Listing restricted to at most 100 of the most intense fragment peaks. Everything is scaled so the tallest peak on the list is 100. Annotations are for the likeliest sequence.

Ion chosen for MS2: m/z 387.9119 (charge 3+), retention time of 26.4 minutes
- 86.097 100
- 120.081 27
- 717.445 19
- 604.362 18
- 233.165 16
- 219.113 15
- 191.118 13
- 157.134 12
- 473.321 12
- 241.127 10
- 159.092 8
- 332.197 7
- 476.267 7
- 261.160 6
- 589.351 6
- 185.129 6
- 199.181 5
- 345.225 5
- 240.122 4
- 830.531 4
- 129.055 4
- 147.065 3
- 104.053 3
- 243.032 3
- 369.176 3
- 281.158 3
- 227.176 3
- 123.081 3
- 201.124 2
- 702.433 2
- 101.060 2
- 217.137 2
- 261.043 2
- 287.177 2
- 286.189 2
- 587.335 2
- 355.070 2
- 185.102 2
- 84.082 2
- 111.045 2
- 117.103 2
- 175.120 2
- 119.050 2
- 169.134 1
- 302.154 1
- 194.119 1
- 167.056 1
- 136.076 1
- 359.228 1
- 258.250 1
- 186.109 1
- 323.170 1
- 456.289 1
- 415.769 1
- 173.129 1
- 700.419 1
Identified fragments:
immonium K-NH3	84.082
immonium L/I	86.097
immonium M	104.053
immonium F	120.081
a2	157.134
b2	185.129
int. AF-CO	191.118
int. II-CO	199.181
int. AF	219.113
int. II	227.176
int. FI-CO	233.165
int. FI	261.160
y2-NH3	286.189
int. IMG	302.154
b3	332.197
y6++	359.228
y7++	415.769
y4-NH3	456.289
y4	473.321
y5-NH3	587.335
y5	604.362
y6-NH3	700.419
y6	717.445
y7	830.531
Ranking:
  IAFIIMGLRK [0.99]
Modifications: none; Chemical formula: C55H96N14O11S; Calculated mass: 1160.7104 Da; Bond coverage: 5 of 9; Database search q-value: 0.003; Taxon: Nitrospira moscoviensis; Residues whose order the peaks leave open: I1-A2, G7-K10

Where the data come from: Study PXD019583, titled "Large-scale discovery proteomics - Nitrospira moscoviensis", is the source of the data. Source organism: Nitrospira moscoviensis. Sample conditions: strain: M-1; genome: NZ_CP011801.1; material: cells; medium: NOB mineral salts medium with nitrite; setting: membrane bioreactor, steady state; extract: membrane protein fraction (DDM solubilised). The peptides come from proteins digested with trypsin. The mass spectrometer used for acquisition was Q Exactive.